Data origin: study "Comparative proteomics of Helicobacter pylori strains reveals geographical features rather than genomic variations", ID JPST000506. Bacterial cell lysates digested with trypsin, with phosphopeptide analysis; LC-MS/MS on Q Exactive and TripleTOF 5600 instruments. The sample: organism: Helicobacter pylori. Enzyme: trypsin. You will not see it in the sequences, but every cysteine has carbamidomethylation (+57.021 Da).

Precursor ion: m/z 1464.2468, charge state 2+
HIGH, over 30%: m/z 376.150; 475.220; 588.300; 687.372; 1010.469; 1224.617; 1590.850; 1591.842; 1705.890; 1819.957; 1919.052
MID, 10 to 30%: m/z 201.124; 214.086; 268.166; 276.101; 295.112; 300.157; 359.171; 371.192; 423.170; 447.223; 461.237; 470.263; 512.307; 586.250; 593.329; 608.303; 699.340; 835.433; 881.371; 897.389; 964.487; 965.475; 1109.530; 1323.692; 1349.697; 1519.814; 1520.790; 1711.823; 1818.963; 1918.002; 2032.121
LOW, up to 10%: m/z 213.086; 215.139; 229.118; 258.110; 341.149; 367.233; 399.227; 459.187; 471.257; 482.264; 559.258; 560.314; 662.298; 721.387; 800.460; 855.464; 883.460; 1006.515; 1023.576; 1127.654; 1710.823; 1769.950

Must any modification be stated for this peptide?
Yes: oxidation on M2.

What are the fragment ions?
y4+ at 461.237, y5+ at 608.303, y6+ at 721.387, y7+ at 835.433, y8+ at 964.487, y10+ at 1224.617, y11+ at 1323.692, y14+ at 1590.850, y15+ at 1705.890, y16+ at 1818.963, y17+ at 1918.002, b2+ at 295.112, b3+ at 423.170, b7+ at 897.389, b8+ at 1010.469, b9+ at 1109.530, b3-CH4SO+ at 359.171, internal PGL at 268.166, internal PGLV at 367.233, internal PDY at 376.150, internal IENI at 470.263, internal PDYV at 475.220, internal PDYVL at 588.300, internal PDYVLV at 687.372, y14+ 13C at 1591.842, y16+ 13C at 1819.957

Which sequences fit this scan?
1) FM(+15.99)QPDYVLVIDPGLVFIENIFANEK | secure, 99%

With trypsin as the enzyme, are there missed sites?
Missed cleavages: none.

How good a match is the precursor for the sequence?
Calculated m/z: 1464.2486; error: -1.2 ppm.